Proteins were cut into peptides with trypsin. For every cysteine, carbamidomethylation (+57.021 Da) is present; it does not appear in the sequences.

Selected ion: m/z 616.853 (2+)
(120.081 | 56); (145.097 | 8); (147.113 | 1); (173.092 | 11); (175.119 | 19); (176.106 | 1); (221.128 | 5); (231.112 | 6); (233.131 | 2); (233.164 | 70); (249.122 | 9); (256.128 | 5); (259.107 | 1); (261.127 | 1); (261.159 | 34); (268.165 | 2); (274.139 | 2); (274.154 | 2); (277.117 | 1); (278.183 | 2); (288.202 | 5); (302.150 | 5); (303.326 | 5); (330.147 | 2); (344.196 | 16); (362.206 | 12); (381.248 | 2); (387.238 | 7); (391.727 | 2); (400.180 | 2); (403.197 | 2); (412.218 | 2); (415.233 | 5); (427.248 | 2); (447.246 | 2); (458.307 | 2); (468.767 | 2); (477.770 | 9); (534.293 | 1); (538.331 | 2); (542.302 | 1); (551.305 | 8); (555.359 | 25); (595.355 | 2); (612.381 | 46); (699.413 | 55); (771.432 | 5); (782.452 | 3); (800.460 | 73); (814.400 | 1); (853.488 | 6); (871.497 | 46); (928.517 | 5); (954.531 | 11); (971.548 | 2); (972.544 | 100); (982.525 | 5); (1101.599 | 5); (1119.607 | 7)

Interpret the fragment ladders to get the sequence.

A precursor at m/z 616.853 with charge 2+ means a neutral mass of 1231.691 Da.

y ions in order from the C-terminus, measured from water plus a proton (19.018):
y1 175.119: +156.101 = R
y2 288.202: +113.083 = L/I
y4 458.307: +170.105 = a gap that fits A + V, or G + L/I (order open)
y5 555.359: +97.052 = P
y6 612.381: +57.022 = G
y7 699.413: +87.032 = S
y8 800.460: +101.047 = T
y9 871.497: +71.037 = A
y10 972.544: +101.047 = T
y11 1119.607: +147.063 = F
The last y ion falls 113.09 short of MH+, which corresponds to L/I

b ladder, read from the N-terminal end, beginning with a proton (1.007):
b2 261.159: +260.152 = a gap that fits F + L/I (order open)
b3 362.206: +101.047 = T
b5 534.293: +172.087 = a gap that fits A + T (order open)

From these steps alone: LFTATSGP<170.105>LR. Each L may be isoleucine.

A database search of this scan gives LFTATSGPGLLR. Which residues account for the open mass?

- GL: calculated 170.106, observed 170.105
Calculated mass 1231.692 Da; observed 1231.691 Da.

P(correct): 99%
Peak labels: y10 (972.544) | y8 (800.460) | a2 (233.164) | imm. F (120.081) | y7 (699.413) | y9 (871.497) | y6 (612.381) | b2 (261.159) | y5 (555.359) | y1 (175.119) | b3-H2O (344.196) | b3 (362.206) | internal-TA (173.092) | y10-H2O (954.531) | internal-FT (249.122) | y10-H2O²⁺ (477.770) | internal-TA-CO (145.097) | y11-H2O²⁺ (551.305) | y11 (1119.607) | internal-FT-H2O (231.112) | y9-H2O (853.488) | y2 (288.202) | internal-FT-CO (221.128) | y11-H2O (1101.599) | b4-H2O (415.233) | internal-TAT-H2O (256.128) | y8-H2O (782.452) | y6-NH3 (595.355) | y9-H2O²⁺ (427.248) | y5-NH3 (538.331) | y4 (458.307) | internal-TAT (274.139) | internal-PGLL (381.248) | internal-PGL (268.165) | y8-H2O²⁺ (391.727) | b5 (534.293) | b9-H2O (814.400)